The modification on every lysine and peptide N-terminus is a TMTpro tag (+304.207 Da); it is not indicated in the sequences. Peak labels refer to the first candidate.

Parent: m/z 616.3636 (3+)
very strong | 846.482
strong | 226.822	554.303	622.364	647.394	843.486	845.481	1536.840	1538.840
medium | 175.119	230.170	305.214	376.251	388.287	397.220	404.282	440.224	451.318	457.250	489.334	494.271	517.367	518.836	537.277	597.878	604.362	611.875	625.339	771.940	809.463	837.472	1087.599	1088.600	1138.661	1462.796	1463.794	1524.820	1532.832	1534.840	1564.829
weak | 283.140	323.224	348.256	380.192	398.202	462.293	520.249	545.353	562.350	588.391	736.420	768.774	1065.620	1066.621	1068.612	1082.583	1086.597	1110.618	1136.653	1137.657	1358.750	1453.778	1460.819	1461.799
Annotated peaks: 175.119 y1 | 283.140 internal PGQ | 305.214 cleaved tag | 348.256 a1 | 376.251 b1 | 380.192 internal PPGQ | 440.224 y4-NH3 | 457.250 y4 | 489.334 b2 | 518.836 b4 2+ | 537.277 y5-NH3 | 554.303 y5 | 604.362 b3 | 611.875 b5 2+ | 622.364 y8 2+ | 625.339 y6 | 647.394 b6 2+ | 736.420 y10 2+ | 1358.750 y9
Peptide candidates: {"AIDKWAPPGQR": "firm, 99%"}
Modifications: only the fixed ones
Precursor error: -1.1 ppm
Share of listed intensity explained: 32%
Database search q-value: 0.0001
Neutral mass: 1846.069 Da
Order taken from the database: P8-Q10

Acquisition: Protease for the digest: trypsin. The spectra were recorded on Orbitrap Fusion Lumos.